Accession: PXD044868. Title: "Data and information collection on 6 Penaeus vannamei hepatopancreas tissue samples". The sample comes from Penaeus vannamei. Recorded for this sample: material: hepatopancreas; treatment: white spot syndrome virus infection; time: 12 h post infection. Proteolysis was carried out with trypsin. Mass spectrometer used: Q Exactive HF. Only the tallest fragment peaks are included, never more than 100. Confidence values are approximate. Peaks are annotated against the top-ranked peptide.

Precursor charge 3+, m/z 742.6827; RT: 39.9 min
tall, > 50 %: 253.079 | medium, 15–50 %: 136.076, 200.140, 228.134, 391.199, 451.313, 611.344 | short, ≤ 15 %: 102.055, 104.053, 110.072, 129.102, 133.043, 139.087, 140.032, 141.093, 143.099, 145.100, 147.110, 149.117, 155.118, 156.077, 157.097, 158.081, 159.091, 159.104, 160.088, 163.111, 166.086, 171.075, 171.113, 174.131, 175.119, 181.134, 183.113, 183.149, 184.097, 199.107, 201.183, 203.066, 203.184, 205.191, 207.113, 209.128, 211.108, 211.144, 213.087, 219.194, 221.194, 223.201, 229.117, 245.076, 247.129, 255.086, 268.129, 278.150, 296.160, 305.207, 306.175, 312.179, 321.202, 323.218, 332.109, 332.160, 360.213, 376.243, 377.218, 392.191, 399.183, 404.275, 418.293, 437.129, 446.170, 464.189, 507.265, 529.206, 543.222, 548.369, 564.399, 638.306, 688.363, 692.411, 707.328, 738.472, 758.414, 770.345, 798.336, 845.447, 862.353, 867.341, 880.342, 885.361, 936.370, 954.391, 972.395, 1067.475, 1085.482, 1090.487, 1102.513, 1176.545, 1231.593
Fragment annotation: imm. E = 102.055 | imm. C(cam) = 133.043 | imm. Y = 136.076 | a(2) = 200.140 | b(2)-17 = 211.108 | b(2) = 228.134 | y(2)^2+ = 306.175 | int. SDE = 332.109 | b(3) = 391.199 | int. PTSC[Carbamidomethyl] = 446.170 | y(1) = 451.313 | y(2) = 611.344 | y(3) = 758.414 | y(4) = 845.447 | y(7) = 1176.545
ID: NLYPTSC[Carbamidomethyl]TLSDESFC[Carbamidomethyl]K[iTRAQ8plex]
Reliability: highly likely, 90%
Modifications: carbamidomethylation on C7, carbamidomethylation on C15 and an iTRAQ 8-plex tag on K16
Formula: C88[13C]7H148N23[15N]O33S2
Calculated mass: 2225.0287 Da
Precursor error: -1.1 ppm
Intensity explained: 26%
Backbone bonds with an ion: 7 of 15
Residues the ladder does not order: N1-L2, P4-L9, S10-E12